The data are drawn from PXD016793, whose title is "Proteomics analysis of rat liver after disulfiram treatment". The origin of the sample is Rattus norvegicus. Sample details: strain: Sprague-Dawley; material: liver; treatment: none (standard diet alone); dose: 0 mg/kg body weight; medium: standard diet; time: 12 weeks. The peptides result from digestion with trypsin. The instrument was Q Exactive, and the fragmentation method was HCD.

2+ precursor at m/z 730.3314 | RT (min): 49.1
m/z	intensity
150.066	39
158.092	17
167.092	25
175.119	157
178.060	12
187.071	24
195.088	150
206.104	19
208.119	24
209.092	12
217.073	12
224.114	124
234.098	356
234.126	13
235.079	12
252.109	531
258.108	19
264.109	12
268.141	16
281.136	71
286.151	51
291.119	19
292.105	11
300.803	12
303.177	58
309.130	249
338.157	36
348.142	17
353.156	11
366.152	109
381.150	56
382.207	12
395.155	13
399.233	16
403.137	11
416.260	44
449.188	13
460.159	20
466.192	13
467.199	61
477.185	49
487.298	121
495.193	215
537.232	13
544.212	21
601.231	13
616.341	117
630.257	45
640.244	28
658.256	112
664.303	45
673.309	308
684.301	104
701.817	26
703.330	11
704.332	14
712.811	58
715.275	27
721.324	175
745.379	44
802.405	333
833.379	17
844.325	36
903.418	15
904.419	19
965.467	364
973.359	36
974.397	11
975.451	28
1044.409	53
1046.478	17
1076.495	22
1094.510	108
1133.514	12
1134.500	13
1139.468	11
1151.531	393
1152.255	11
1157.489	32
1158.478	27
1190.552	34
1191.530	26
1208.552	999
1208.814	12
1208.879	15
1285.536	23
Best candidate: GGHGGEYGEEALQR
Confidence: near certain
Modified residues: none; Monoisotopic mass: 1458.6488 Da; Share of listed intensity explained: 89%; Cleavages seen: 13 of 13; Observed mass: 1458.648 Da; Specificity: one end was not made by the enzyme; Stretches of unproven order: none
Annotated peaks:
175.119 y1
303.177 y2
416.260 y3
487.298 y4
616.341 y5
745.379 y6
802.405 y7
965.467 y8
1094.510 y9
1151.531 y10
1208.552 y11
673.309 y12^2+
701.817 y13^2+
252.109 b3
309.130 b4
366.152 b5
495.193 b6
658.256 b7
715.275 b8
844.325 b9
973.359 b10
1044.409 b11
1157.489 b12
1285.536 b13
158.092 y1-NH3
286.151 y2-NH3
399.233 y3-NH3
1076.495 y9-H2O
1133.514 y10-H2O
1134.500 y10-NH3
1190.552 y11-H2O
1191.530 y11-NH3
664.303 y12-H2O^2+
234.098 b3-H2O
291.119 b4-H2O
348.142 b5-H2O
477.185 b6-H2O
640.244 b7-H2O
1139.468 b12-H2O
224.114 a3
281.136 a4
338.157 a5
467.199 a6
721.324 precursor-H2O^2+
167.092 internal-GH-CO
187.071 internal-GE
195.088 internal-GH
381.150 internal-HGGE